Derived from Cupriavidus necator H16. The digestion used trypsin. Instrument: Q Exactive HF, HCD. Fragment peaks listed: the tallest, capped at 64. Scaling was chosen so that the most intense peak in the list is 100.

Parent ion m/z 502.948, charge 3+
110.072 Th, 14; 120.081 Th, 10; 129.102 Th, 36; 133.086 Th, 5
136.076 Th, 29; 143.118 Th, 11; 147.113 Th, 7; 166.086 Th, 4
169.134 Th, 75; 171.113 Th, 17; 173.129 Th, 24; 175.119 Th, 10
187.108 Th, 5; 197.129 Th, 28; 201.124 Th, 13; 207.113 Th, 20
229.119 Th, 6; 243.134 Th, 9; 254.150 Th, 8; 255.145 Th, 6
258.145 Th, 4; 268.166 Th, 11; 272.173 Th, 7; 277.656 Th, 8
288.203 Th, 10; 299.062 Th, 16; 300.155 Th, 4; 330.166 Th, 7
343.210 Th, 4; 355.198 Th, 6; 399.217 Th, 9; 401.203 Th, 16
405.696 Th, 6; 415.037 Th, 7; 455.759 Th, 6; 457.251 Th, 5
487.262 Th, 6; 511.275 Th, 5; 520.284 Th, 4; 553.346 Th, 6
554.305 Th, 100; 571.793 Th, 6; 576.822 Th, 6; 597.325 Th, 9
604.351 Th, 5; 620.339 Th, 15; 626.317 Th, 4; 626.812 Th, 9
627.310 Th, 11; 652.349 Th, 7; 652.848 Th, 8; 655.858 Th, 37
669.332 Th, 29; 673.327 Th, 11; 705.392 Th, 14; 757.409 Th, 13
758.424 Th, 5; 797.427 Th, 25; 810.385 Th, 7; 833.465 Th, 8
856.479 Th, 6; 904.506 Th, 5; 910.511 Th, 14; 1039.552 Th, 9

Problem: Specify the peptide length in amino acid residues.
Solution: 14 residues.

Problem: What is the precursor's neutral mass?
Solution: 1505.822 Da, obtained as 3 × (m/z − 1.00728).

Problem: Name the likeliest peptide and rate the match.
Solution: PVASLEIKDPNAPR
Posterior probability: 0.99

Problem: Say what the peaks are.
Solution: 143.118 [int. VA-CO]; 169.134 [a2]; 171.113 [int. VA]; 173.129 [int. SL-CO]; 175.119 [y1]; 197.129 [b2]; 201.124 [int. SL]; 243.134 [int. LE]; 255.145 [y2-NH3]; 258.145 [int. VAS]; 268.166 [b3]; 272.173 [y2]; 277.656 [y5^2]; 330.166 [int. SLE]; 343.210 [y3]; 355.198 [b4]; 399.217 [y7^2]; 401.203 [int. ASLE]; 455.759 [y8^2]; 457.251 [y4]; 511.275 [y9-H2O^2]; 520.284 [y9^2]; 554.305 [y5]; 576.822 [y10^2]; 597.325 [b6]; 620.339 [y11^2]; 655.858 [y12^2]; 669.332 [y6]; 705.392 [y13^2]; 797.427 [y7]; 910.511 [y8]; 1039.552 [y9]